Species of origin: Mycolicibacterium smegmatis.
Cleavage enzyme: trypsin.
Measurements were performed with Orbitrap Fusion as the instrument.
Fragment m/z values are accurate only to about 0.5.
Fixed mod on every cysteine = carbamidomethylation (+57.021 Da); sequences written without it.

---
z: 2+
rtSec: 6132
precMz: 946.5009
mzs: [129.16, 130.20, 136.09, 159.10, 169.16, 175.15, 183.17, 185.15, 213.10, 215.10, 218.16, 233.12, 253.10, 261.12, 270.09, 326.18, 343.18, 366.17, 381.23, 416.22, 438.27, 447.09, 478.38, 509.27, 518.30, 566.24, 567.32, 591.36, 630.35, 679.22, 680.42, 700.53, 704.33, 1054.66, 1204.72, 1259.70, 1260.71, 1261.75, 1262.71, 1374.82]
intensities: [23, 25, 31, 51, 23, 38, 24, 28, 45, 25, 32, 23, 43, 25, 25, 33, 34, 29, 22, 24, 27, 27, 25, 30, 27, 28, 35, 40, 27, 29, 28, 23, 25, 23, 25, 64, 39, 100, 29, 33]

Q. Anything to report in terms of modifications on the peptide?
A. Yes. What should be reported: oxidation on M1.

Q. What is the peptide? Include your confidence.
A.
1) M[Oxidation]LDAALGATEQLFVLQR [0.99]

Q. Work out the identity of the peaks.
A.
mz,ion
1261.75,y(11)
175.15,y(1)
567.32,y(9) 2+
1374.82,y(12)
1262.71,y(11) M+1
518.30,b(5)
447.09,b(4)
261.12,b(2)
1204.72,y(10)
416.22,y(3)
233.12,a(2)